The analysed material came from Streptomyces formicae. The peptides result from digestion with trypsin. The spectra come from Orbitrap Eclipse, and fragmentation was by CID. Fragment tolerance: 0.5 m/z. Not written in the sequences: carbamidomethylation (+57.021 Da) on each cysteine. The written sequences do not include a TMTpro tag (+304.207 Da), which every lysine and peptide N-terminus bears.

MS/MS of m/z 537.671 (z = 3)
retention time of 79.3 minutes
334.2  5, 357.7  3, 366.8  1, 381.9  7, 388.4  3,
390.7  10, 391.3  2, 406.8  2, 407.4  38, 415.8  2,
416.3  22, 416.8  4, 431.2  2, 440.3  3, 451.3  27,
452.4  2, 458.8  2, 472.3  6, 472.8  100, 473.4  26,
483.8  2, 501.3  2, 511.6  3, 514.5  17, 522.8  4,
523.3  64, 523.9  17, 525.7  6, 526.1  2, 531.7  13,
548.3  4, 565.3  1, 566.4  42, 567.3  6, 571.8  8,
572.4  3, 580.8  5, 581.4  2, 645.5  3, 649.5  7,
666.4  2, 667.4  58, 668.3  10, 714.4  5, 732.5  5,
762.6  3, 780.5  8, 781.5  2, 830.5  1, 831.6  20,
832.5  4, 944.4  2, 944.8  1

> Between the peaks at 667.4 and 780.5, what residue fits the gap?
The step is 113.1; leucine or isoleucine (L/I) has residue mass 113.1 and matches it.

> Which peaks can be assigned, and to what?
451.3 is y1 +K; 566.4 is y2 +D; 667.4 is y3 +T; 334.2 is y3++; 780.5 is y4 +I; 390.7 is y4++; 440.3 is y5++ +V; 645.5 is b3 +QVL; 732.5 is b4 +S; 831.6 is b5 +V; 416.3 is b5++; 472.8 is b6++ +I; 523.3 is b7++ +T; 548.3 is y2-H2O; 649.5 is y3-H2O; 714.4 is b4-H2O; 407.4 is b5-H2O++; 571.8 is b8-H2O++; 514.5 is b7-H2O++ or b2-H2O; 452.4 is y1 isotope; 567.3 is y2 isotope; 668.3 is y3 isotope; 781.5 is y4 isotope; 832.5 is b5 isotope

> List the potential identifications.
QVLSVITDK (prob. 99%)

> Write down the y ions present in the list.
y1, y2, y3, y4 and y5.